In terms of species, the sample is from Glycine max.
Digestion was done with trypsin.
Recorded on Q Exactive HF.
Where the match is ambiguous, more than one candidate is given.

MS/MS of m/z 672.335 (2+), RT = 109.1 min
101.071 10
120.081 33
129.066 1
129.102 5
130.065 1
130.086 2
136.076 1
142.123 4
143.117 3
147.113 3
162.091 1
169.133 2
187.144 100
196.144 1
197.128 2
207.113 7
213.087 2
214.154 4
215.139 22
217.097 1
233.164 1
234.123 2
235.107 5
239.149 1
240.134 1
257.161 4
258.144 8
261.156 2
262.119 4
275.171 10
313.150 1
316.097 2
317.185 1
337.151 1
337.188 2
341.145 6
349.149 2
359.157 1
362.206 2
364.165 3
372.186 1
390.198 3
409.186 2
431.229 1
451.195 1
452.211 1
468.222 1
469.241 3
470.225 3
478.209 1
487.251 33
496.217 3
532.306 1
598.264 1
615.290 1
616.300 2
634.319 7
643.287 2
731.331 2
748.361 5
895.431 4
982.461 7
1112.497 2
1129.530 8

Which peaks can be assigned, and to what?
ion	m/z
immonium Q	101.071
immonium F	120.081
y1-H2O	129.102
y1-NH3	130.086
y1	147.113
a2	187.144
b2-H2O	197.128
int FS-CO	207.113
int PD	213.087
b2	215.139
int FS-H2O	217.097
int FN-CO	234.123
int FS	235.107
y2-H2O	257.161
y2-NH3	258.144
int FN	262.119
y2	275.171
int PDQ	341.145
int SFN	349.149
b3	362.206
y3-H2O	372.186
y3	390.198
int FNF	409.186
b4-H2O	431.229
y4-H2O	469.241
y4-NH3	470.225
y4	487.251
int FSFN	496.217
y5	634.319
y6-NH3	731.331
y6	748.361
y7	895.431
y8	982.461
y9-NH3	1112.497
y9	1129.530

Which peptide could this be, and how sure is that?
1) TIFSFNFPDQK, firm

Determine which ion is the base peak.
Identity of m/z 187.144: a2 - the first 2 residues (TI), charge 1+, minus CO.

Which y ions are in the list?
y1, y2, y3, y4, y5, y6, y7, y8 and y9.

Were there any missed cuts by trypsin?
None.